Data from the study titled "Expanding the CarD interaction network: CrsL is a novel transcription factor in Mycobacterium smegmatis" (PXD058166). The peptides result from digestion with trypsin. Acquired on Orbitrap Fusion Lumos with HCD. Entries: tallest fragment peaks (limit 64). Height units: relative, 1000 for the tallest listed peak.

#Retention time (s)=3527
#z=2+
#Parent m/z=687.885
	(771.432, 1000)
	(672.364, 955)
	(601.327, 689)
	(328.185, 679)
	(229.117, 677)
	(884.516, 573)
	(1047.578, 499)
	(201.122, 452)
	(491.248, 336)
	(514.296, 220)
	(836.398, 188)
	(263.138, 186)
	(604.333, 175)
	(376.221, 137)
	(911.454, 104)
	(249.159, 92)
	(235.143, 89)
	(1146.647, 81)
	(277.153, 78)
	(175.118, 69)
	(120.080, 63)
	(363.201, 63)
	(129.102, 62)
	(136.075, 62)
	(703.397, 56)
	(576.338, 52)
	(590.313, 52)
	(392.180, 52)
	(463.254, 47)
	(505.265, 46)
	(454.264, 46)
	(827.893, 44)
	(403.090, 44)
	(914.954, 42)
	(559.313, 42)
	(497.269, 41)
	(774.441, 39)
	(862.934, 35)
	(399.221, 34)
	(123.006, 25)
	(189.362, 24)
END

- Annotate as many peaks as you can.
  175.118: y(1); 514.296: y(4); 601.327: y(5); 672.364: y(6); 771.432: y(7); 884.516: y(8); 1047.578: y(9); 1146.647: y(10); 229.117: b(2); 328.185: b(3); 491.248: b(4); 604.333: b(5); 703.397: b(6); 774.441: b(7); 497.269: y(4)-17; 201.122: a(2); 463.254: a(4); 576.338: a(5); 235.143: VY-28 internal; 249.159: YL-28 internal; 263.138: VY internal; 277.153: YL internal; 376.221: IVY internal; 136.075: immonium Y

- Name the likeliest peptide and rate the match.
  DIVYLVASPLER, 0.99

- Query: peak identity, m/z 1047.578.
  m/z 1047.578 is identified as y(9), representing the last 9 residues (YLVASPLER), charge 1+.

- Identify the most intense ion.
  Ion: y(7). m/z: 771.432. Corresponds to the last 7 residues (VASPLER), charge 1+.

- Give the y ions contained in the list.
  y1, y4, y5, y6, y7, y8, y9 and y10.